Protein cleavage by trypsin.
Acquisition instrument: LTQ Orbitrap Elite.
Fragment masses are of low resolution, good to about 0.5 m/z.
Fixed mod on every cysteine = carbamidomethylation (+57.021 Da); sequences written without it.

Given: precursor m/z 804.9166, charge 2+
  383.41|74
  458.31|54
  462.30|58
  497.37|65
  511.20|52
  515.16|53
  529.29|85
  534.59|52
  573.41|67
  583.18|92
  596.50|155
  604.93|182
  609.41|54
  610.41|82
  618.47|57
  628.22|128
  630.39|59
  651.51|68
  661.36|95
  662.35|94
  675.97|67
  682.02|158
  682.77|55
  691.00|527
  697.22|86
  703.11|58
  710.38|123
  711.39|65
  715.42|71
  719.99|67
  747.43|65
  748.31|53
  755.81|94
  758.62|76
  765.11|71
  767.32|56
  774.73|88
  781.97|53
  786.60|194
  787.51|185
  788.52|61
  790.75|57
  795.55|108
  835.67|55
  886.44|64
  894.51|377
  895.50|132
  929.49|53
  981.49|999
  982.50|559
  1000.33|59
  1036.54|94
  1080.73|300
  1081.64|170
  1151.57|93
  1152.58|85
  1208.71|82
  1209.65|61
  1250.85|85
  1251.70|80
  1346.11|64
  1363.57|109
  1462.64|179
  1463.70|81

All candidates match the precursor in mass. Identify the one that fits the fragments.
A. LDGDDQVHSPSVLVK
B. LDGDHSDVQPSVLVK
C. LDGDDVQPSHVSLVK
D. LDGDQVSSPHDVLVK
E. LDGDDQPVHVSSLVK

Candidate D: LDGDQVSSPHDVLVK.

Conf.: 0.99
Fragment assignments: 981.49 -> y9, 982.50 -> y9 iso1, 691.00 -> y13++, 894.51 -> y8, 1080.73 -> y10, 604.93 -> y11++, 1462.64 -> b14, 1081.64 -> y10 iso1, 895.50 -> y8 iso1, 628.22 -> b6, 710.38 -> y6, 1363.57 -> b13, 1036.54 -> b10, 1151.57 -> b11, 697.22 -> b7-H2O, 529.29 -> b5, 1152.58 -> b11 iso1, 1208.71 -> y11, 1463.70 -> b14 iso1, 715.42 -> b7, 573.41 -> y5, 711.39 -> y6 iso1, 1209.65 -> y11 iso1, 458.31 -> y4, 511.20 -> b5-H2O